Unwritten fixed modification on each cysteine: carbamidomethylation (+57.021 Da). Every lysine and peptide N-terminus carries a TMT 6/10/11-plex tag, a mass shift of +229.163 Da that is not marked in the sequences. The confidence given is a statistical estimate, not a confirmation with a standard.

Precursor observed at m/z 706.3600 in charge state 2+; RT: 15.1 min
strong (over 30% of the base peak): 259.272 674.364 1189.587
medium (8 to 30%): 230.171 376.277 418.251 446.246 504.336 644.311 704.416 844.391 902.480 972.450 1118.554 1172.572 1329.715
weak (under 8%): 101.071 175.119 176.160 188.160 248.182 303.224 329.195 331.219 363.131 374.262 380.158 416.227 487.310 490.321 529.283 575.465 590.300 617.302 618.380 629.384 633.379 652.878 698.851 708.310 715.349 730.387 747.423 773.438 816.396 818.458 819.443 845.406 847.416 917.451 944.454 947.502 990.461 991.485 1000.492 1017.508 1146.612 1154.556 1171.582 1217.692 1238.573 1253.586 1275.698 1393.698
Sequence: TDM[Oxidation]DAEQK
Reliability: very high
Next best: none in contention
Formula: C52[13C]8H100N12[15N]2O22S; Precursor error: -0.8 ppm; Intensity explained: 47%; Bond coverage: 7 of 7; Neutral mass: 1410.705 Da
Annotation:
imm. Q	101.07
whole tag	230.17
a1	303.22
b1	331.22
y1	376.28
a2	418.25
b2	446.25
y2-NH3	487.31
y2	504.34
b3-CH4SO	529.28
y3	633.38
b4-CH4SO	644.31
parent-CH4SO++	674.36
y4	704.42
b4	708.31
b5-CH4SO	715.35
y5	819.44
b6-CH4SO	844.39
y6-CH4SO	902.48
b7-CH4SO	972.45
y7-CH4SO	1017.51

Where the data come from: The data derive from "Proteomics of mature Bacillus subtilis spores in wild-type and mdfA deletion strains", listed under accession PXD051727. The origin of the sample is Bacillus subtilis PY79. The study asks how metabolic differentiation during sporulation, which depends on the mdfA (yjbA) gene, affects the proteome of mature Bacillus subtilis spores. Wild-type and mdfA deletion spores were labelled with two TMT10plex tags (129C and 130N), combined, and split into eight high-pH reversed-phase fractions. Proteins were cut into peptides with trypsin. Analysis was carried out on Orbitrap Fusion.